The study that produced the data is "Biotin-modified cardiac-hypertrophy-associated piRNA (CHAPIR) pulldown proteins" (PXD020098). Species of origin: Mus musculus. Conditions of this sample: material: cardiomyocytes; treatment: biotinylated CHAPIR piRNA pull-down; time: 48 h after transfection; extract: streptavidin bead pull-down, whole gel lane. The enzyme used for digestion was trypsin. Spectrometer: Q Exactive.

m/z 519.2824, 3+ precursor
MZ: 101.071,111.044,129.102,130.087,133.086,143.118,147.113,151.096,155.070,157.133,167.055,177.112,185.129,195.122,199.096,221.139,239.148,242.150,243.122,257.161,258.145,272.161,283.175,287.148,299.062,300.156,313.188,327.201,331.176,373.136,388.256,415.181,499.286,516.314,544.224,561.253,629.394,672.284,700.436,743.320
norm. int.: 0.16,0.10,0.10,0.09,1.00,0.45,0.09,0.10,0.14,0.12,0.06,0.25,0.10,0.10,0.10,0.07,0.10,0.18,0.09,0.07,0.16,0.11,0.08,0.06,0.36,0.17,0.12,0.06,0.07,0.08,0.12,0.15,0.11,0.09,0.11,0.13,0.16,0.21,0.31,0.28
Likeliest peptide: [Carbamidomethyl]-IEDEQALALQLQK
Confidence in the match: 50%
Alternatives: IE[Carbamidomethyl]DEQALALQLQK (confidence 25%)
Assignments (first sequence): 147.11 -> y1 +K; 388.26 -> y3 +LQ; 516.31 -> y4 +Q; 629.39 -> y5 +L; 700.44 -> y6 +A; 300.16 -> b2 +[Carbamidomethyl]-IE; 415.18 -> b3 +D; 544.22 -> b4 +E; 672.28 -> b5 +Q; 743.32 -> b6 +A; 129.10 -> y1-H2O; 130.09 -> y1-NH3; 257.16 -> y2-H2O; 258.15 -> y2-NH3; 499.29 -> y4-NH3; 143.12 -> a1; 272.16 -> a2; 157.13 -> internal AL-CO; 185.13 -> internal AL; 242.15 -> internal LQ; 313.19 -> internal QAL; 373.14 -> internal DEQ; 101.07 -> immonium Q